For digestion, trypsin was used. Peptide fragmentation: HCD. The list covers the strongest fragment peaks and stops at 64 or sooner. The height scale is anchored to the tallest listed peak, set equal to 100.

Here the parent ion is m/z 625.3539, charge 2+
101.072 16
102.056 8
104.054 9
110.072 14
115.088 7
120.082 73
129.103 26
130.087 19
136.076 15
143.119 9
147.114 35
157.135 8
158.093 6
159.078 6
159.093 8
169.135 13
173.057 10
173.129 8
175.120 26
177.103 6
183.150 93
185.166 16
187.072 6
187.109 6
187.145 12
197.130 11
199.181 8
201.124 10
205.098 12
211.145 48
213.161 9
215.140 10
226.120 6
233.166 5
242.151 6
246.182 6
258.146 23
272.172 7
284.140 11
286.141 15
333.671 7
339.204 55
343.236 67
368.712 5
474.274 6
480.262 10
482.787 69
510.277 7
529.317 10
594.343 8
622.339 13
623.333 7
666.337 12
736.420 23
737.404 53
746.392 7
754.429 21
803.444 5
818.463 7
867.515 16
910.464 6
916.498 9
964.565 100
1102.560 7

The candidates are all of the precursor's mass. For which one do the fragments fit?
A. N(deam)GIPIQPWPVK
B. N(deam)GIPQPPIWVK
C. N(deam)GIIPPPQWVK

It's A: N(deam)GIPIQPWPVK. Matches (b and y ions) = 10 for A, 7 for B and 7 for C.

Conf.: 0.99
Fragment annotation: {"964.565": "y8", "482.787": "y8 2+", "343.236": "y3", "339.204": "PIQ internal", "737.404": "y6-NH3", "147.114": "y1", "129.103": "y1-H2O", "258.146": "a3", "754.429": "y6", "130.087": "y1-NH3", "101.072": "imm. Q", "867.515": "y7", "286.141": "b3", "622.339": "PIQPW internal", "480.262": "PWPV internal", "173.057": "b2", "529.317": "y4", "159.093": "imm. W", "246.182": "y2", "474.274": "y8-NH3 2+"}